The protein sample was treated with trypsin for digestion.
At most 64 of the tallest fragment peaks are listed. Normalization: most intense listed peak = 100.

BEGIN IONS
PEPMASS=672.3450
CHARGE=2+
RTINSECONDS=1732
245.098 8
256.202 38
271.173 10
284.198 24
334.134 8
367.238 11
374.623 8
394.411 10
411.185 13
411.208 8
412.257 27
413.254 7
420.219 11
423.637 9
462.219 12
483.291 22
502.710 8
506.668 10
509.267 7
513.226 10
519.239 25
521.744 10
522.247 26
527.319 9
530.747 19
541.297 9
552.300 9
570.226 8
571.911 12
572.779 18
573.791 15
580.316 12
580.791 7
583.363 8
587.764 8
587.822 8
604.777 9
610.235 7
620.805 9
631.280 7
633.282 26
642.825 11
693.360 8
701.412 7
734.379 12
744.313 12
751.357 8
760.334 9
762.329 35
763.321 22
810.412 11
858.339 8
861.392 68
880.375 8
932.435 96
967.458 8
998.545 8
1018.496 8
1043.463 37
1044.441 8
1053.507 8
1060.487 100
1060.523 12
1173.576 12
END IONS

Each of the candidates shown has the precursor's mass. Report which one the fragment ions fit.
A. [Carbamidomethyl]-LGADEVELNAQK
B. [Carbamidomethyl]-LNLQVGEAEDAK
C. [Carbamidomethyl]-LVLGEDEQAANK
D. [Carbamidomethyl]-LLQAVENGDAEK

The answer is D, [Carbamidomethyl]-LLQAVENGDAEK.

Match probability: 85%
Labelled peaks: [(462.219, "y4"), (519.239, "y5"), (633.282, "y6"), (762.329, "y7"), (861.392, "y8"), (932.435, "y9"), (1060.487, "y10"), (530.747, "y10(2+)"), (1173.576, "y11"), (284.198, "b2"), (412.257, "b3"), (483.291, "b4"), (744.313, "y7-H2O"), (1043.463, "y10-NH3"), (521.744, "y10-H2O(2+)"), (256.202, "a2")]